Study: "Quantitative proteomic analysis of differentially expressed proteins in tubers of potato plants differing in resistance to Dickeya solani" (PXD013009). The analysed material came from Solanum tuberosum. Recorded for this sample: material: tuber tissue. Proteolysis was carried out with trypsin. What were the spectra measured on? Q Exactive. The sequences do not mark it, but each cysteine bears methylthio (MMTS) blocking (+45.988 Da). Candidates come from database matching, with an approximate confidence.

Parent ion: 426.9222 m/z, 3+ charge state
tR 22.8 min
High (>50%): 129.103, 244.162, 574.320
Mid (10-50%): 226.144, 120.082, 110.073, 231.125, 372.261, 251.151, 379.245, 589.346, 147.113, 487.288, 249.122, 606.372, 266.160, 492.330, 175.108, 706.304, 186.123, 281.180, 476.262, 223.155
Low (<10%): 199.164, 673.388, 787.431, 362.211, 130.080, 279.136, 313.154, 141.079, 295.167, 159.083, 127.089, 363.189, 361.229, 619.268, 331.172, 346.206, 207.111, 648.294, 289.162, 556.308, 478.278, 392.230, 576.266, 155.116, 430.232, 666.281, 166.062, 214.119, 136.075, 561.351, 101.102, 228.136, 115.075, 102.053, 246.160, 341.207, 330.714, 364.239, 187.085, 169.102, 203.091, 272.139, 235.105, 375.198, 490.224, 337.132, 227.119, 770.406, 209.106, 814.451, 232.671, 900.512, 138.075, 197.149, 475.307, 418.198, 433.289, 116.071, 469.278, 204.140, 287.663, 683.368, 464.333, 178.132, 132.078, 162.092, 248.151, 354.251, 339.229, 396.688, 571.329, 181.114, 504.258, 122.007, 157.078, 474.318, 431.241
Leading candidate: KHLINVSDKPK
Chance of being right: 99%
Modified residues: none
Neutral mass: 1277.745 Da
Order not shown by the fragments: K1-H2
Labelled peaks: y1 (147.11); y2 (244.16); y3 (372.26); y4 (487.29); y5 (574.32); y5++ (287.66); y6 (673.39); y7 (787.43); y8 (900.51); b2 (266.16); b3 (379.25); b4 (492.33); b5 (606.37); y1-H2O (129.10); y3-H2O (354.25); y4-H2O (469.28); y5-H2O (556.31); y7-NH3 (770.41); b2-H2O (248.15); b4-H2O (474.32); b4-NH3 (475.31); b5-NH3 (589.35); a4 (464.33); VSDK internal (430.23); HLIN internal (478.28); immonium H (110.07)